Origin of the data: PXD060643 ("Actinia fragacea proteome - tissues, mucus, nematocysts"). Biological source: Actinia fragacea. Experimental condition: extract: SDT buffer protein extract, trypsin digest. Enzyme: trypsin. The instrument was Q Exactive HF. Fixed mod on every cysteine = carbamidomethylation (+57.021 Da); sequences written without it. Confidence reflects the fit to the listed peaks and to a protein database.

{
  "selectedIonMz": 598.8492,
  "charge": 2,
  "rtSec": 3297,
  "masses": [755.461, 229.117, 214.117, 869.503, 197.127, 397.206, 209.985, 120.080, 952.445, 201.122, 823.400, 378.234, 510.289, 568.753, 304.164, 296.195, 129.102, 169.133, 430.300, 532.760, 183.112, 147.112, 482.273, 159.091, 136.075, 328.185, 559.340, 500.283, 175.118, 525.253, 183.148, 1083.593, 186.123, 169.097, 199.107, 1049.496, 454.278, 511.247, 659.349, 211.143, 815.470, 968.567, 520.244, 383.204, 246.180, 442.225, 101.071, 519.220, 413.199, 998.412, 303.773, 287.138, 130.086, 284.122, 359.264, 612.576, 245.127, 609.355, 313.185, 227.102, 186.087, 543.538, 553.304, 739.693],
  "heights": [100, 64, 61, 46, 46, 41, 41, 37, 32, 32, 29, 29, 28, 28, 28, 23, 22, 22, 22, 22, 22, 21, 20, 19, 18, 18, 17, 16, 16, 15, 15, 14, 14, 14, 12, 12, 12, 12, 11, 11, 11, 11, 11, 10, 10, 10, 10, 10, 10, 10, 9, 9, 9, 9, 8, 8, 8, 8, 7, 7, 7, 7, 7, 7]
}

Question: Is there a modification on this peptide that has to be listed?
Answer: No modifications to list.

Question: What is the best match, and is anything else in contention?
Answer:
1. LDVNPVEAIVK (0.99)

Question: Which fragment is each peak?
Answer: 129.102 y(1)-H2O, 130.086 y(1)-NH3, 147.112 y(1), 201.122 a(2), 229.117 b(2), 246.180 y(2), 328.185 b(3), 359.264 y(3), 378.234 y(7)^2+, 397.206 internal PVEA, 430.300 y(4), 442.225 b(4), 510.289 internal PVEAI, 559.340 y(5), 609.355 internal PVEAIV, 755.461 y(7), 869.503 y(8), 968.567 y(9), 1083.593 y(10)

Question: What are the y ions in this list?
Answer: y1, y2, y3, y4, y5, y7, y8, y9 and y10.

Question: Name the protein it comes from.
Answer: Uncharacterized protein LOC116289900 (LOC116289900, A0A6P8HAR1, Actinia tenebrosa), residues 238 to 248.

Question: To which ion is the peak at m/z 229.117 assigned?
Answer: Peak at m/z 229.117, assigned b(2): the first 2 residues (LD), charge 1+.